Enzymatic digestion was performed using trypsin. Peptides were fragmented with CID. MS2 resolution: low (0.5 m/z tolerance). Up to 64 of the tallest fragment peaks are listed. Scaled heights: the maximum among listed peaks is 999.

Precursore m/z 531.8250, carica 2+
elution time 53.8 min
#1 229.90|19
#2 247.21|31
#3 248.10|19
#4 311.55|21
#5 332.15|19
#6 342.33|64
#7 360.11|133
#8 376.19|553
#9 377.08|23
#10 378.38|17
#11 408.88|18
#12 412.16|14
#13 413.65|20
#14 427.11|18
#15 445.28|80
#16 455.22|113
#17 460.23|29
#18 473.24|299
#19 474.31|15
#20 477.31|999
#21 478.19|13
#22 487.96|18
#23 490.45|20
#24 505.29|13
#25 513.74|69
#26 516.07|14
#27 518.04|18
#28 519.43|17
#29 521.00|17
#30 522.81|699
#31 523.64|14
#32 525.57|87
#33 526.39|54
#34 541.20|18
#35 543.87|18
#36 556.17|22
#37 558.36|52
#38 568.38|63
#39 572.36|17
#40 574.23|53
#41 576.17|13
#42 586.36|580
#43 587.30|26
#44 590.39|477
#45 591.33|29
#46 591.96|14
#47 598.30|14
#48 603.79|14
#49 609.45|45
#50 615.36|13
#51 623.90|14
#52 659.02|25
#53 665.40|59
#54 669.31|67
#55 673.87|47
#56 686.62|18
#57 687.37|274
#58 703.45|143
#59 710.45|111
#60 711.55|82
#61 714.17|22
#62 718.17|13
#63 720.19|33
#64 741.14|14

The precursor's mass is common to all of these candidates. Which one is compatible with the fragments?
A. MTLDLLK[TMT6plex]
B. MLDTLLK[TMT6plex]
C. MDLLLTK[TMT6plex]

C
In terms of matched b and y ions, the counts are 3 for A, 5 for B and 10 for C.

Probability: 98%
Matched peaks:
mz,ion
376.19,y_1
477.31,y_2
590.39,y_3
703.45,y_4
247.21,b_2
360.11,b_3
473.24,b_4
586.36,b_5
687.37,b_6
460.23,y_2-NH3
455.22,b_4-H2O
568.38,b_5-H2O
669.31,b_6-H2O
445.28,a_4
558.36,a_5
522.81,precursor-H2O^2
377.08,y_1 iso1
474.31,b_4 iso1
478.19,y_2 iso1
587.30,b_5 iso1
591.33,y_3 iso1